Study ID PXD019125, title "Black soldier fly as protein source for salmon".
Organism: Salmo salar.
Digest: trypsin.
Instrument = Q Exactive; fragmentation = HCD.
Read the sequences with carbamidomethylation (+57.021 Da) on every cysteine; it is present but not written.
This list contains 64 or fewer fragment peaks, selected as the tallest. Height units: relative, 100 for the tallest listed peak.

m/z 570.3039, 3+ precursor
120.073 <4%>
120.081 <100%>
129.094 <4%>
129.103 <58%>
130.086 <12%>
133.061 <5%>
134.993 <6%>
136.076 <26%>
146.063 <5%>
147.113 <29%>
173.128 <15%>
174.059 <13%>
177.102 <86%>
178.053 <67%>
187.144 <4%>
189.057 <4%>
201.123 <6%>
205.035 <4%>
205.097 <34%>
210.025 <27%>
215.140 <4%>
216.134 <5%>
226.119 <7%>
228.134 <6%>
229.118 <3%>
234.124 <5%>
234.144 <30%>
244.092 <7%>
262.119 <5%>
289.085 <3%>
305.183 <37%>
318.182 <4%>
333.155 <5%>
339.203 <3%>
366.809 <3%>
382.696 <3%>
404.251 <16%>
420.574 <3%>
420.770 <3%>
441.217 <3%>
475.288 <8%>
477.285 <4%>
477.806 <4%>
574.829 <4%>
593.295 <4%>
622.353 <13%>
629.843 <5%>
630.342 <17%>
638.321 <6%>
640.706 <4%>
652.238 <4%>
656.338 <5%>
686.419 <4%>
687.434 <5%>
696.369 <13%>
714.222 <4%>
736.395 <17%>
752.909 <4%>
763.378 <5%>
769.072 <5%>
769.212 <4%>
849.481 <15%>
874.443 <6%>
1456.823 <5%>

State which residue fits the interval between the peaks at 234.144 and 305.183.
They sit 71.039 apart, and that matches alanine (A) (residue mass 71.037).

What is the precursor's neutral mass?
It comes to 1707.890 Da, via (m/z − 1.00728) × 3.

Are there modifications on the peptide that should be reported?
No, there is none to report.

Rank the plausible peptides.
- GFLDQGNKLNFAVASK | firm

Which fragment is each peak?
120.08 [F immonium] | 177.10 [a2] | 129.10 [y1-H2O] | 305.18 [y3] | 205.10 [b2] | 234.14 [y2] | 147.11 [y1] | 630.34 [y12-NH3 2+] | 736.40 [y7] | 404.25 [y4] | 849.48 [y8] | 622.35 [y6] | 696.37 [y13 2+] | 130.09 [y1-NH3] | 475.29 [y5] | 244.09 [int. DQ] | 201.12 [int. LD-CO] | 228.13 [int. LN] | 333.16 [int. NFA] | 629.84 [y12-H2O 2+] | 234.12 [int. NF-CO] | 216.13 [y2-H2O] | 262.12 [int. NF] | 574.83 [y11 2+] | 752.91 [y14 2+] | 318.18 [b3] | 229.12 [int. LD]

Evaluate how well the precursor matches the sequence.
Theoretical m/z 570.3054; mass error -2.7 ppm.

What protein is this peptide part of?
Protein disulfide-isomerase (PDIA3, B5X1H7), residues 278 to 293; it is shared, with other genes numbering 1.

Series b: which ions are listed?
b2 and b3.